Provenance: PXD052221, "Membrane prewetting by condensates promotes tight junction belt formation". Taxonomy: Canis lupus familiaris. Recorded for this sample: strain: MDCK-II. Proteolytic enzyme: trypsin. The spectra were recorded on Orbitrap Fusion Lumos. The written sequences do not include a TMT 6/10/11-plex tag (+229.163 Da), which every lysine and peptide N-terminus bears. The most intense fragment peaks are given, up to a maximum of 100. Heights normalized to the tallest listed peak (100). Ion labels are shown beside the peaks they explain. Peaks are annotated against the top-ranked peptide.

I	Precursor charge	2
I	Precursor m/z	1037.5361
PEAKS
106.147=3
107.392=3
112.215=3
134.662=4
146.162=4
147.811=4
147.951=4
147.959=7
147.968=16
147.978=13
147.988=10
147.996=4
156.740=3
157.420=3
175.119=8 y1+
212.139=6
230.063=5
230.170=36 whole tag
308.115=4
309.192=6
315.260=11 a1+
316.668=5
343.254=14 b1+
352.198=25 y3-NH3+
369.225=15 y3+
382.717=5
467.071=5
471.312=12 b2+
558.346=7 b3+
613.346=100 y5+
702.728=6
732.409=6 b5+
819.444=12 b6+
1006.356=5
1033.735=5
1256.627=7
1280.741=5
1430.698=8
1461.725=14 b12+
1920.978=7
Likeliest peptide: LQSSSSPETSLDPFPPR, 0.99
Modified residues: only the fixed ones | Chemical formula: C88[13C]4H145N22[15N]O31 | Calculated mass: 2073.0581 Da | Precursor error: -0.2 ppm | Intensity explained: 62% | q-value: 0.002 | Source protein: Ataxin 2 like (ATXN2L, A0A8C0R9B6) | Species: Canis lupus | Neutral mass: 2073.058 Da | Order not fixed by the main ion series: P7-D12, P13-F14